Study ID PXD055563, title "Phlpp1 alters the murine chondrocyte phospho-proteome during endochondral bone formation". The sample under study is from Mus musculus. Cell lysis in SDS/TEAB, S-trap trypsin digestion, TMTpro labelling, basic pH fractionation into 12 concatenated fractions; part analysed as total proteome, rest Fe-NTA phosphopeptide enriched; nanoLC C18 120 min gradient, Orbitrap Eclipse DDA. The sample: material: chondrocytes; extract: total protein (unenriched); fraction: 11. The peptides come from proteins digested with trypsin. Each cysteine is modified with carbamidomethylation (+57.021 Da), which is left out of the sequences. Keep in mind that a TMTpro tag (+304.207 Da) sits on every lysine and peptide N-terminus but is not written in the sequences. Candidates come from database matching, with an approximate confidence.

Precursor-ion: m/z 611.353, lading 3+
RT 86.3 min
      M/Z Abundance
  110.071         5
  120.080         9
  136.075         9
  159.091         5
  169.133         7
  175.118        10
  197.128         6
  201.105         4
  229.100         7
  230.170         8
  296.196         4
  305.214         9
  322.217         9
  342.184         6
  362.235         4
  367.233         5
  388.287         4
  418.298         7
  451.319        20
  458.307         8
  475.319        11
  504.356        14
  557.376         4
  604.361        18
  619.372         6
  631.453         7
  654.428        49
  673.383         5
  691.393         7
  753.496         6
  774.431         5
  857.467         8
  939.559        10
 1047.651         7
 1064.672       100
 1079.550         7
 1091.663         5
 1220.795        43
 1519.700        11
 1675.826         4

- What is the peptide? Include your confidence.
  GLESTTGEVPVVAIR
Match probability: 99%

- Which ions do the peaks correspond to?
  [(654.43, "y6"), (604.36, "b3"), (475.32, "b2"), (939.56, "y9"), (175.12, "y1"), (305.21, "intact tag"), (458.31, "y4"), (691.39, "b4"), (1079.55, "b8"), (753.50, "y7"), (367.23, "int. PVVA"), (673.38, "b4-H2O"), (774.43, "b5-H2O"), (362.24, "b1"), (557.38, "y5"), (296.20, "int. VPV")]

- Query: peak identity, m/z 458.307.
  What appears at m/z 458.307 is y4, namely the last 4 residues (VAIR), charge 1+.

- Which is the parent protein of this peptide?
  Protein disulfide-isomerase A3 (Pdia3, P27773), residues 315 to 329.

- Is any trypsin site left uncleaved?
  No missed cleavages.

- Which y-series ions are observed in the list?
  y1, y4, y5, y6, y7 and y9.